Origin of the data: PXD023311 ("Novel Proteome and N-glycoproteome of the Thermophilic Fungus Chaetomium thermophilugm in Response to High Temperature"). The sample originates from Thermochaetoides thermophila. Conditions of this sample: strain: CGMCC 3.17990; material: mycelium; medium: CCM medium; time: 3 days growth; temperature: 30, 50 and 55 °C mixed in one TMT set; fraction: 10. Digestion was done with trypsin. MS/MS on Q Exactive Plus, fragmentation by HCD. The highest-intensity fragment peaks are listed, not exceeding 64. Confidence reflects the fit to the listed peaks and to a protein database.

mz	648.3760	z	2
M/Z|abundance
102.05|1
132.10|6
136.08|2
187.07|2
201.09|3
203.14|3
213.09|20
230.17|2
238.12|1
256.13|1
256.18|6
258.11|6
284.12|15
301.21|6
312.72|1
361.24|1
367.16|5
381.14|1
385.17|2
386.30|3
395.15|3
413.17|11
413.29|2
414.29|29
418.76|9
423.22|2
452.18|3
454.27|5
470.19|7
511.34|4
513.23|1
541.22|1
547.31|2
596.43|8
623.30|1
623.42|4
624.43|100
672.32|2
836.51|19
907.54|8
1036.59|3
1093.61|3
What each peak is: b4 (624.43), b2 (414.29), int(PD) (213.09), b6 (836.51), int(PDA) (284.12), int(PDAE) (413.17), a4 (596.43), b7 (907.54), int(PDAEG) (470.19), y1 (132.10), b1 (301.21), int(AEG) (258.11), b3 (511.34), b8 (1036.59), int(AE) (201.09), y2 (203.14), a2 (386.30), b9 (1093.61), intact tag (230.17), int(DA) (187.07), int(PLPD) (423.22), y7 (672.32), immonium E (102.05), int(PDAEGA) (541.22), int(PLPDAE) (623.30)
Match: [+229.1629]-AIPLPDAEGAL [good]
Modified residues: a TMT 6/10/11-plex tag on the N-terminus
Bond coverage: 9 of 10
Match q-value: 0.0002
Protein: Ubiquitin carboxyl-terminal hydrolase (CTHT_0011600, G0S0X7)
Position in protein: 539-549
Neutral mass: 1294.737 Da
Order not shown by the fragments: P5-D6